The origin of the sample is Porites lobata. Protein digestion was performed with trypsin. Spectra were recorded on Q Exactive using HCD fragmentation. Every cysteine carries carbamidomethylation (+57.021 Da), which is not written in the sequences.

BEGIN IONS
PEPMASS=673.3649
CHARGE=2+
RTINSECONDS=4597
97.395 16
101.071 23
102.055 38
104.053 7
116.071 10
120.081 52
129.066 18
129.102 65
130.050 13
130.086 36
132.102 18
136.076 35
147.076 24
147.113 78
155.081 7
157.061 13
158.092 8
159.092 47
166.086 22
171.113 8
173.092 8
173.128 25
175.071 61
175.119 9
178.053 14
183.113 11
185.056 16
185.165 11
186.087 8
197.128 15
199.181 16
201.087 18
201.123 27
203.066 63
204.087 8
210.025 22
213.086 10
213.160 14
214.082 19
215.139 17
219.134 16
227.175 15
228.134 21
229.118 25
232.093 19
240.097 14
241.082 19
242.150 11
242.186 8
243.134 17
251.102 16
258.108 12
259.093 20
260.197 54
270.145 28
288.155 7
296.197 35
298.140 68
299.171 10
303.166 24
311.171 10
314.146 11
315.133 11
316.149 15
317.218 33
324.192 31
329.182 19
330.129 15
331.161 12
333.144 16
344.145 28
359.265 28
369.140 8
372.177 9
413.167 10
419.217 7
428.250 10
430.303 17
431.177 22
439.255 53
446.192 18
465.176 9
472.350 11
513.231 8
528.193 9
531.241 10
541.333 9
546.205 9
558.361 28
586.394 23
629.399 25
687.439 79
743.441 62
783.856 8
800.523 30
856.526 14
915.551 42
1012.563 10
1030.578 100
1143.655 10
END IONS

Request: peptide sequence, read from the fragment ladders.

A precursor at m/z 673.3649 with charge 2+ means a neutral mass of 1344.715 Da.

y series, C-terminal residue first, counted from water plus a proton (19.018):
y1 147.113: +128.095 = K
y2 260.197: +113.084 = L/I
y3 359.265: +99.068 = V
y4 472.350: +113.085 = L/I
y5 586.394: +114.044 = N
y6 687.439: +101.045 = T
y7 800.523: +113.084 = L/I
y8 915.551: +115.028 = D
y9 1030.578: +115.027 = D
y10 1143.655: +113.077 = L/I
From the final y ion to the whole peptide (MH+): 202.07 = possibly A + M, or D + S

b series, N-terminal end first, starting from the mass of a proton (1.007):
b2 203.066: +202.059 = possibly A + M, or D + S
b3 316.149: +113.083 = L/I
b4 431.177: +115.028 = D
b5 546.205: +115.028 = D

These singly charged ions give only part of the sequence: [202.059]LDDLTNLVLK. Each L may be isoleucine.

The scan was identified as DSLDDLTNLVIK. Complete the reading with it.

Gap 202.059 -> DS (202.059)
Calculated mass 1344.714 Da; observed 1344.715 Da.

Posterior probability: 99%
Peak annotations:
1030.578,y9
687.439,y6
147.113,y1
298.140,b3-H2O
129.102,y1-H2O
203.066,b2
175.071,a2
260.197,y2
915.551,y8
130.086,y1-NH3
800.523,y7
359.265,y3
344.145,int. LDD
586.394,y5
431.177,b4
329.182,int. LTN
185.056,b2-H2O
316.149,b3
472.350,y4
311.171,int. LTN-H2O
428.250,int. TNLV
1143.655,y10
1012.563,y9-H2O
413.167,b4-H2O
528.193,b5-H2O
546.205,b5
242.186,y2-H2O
288.155,a3